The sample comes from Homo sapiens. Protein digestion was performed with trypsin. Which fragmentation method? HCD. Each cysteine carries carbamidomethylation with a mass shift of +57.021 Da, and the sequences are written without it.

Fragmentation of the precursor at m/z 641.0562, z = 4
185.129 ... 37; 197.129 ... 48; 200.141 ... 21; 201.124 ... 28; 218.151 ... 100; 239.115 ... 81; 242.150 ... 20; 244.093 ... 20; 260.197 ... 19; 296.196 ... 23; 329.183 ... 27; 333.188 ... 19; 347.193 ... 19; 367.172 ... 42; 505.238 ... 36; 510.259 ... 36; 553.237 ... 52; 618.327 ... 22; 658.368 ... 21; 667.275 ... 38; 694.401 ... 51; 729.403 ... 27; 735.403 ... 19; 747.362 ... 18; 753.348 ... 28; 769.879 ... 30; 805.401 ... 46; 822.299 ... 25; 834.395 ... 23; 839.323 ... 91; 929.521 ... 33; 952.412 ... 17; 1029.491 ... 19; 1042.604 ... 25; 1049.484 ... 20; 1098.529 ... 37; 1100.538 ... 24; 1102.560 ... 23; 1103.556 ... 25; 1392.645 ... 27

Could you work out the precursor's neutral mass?
Using (m/z − 1.00728) × 4, the mass is 2560.196 Da.

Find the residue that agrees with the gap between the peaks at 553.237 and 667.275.
The interval measures 114.038 and matches asparagine (N), residue mass 114.043.

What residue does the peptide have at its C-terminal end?
Lysine, i.e. K.

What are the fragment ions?
218.15: y2+; 347.19: y3+; 510.26: y4+; 753.35: y6+; 769.88: y13++; 805.40: y14++; 239.12: b2+; 367.17: b3+; 553.24: b5+; 667.28: b6+; 839.32: b8+; 952.41: b9+; 747.36: b14++; 200.14: y2-H2O+; 201.12: y2-NH3+; 329.18: y3-H2O+; 822.30: b8-NH3+; 185.13: int(LA); 242.15: int(GLA); 244.09: int(EN)

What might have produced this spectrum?
THQGENN(deam)GLANSIRDSLNEYEAK
ID confidence: 0.95
Other contenders: THQGEN(deam)NGLANSIRDSLNEYEAK (confidence 0.05)
The doubt is over which residue is modified.

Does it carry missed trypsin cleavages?
n = 1; after R14.

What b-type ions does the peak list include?
b2, b3, b5, b6, b8, b9 and b14.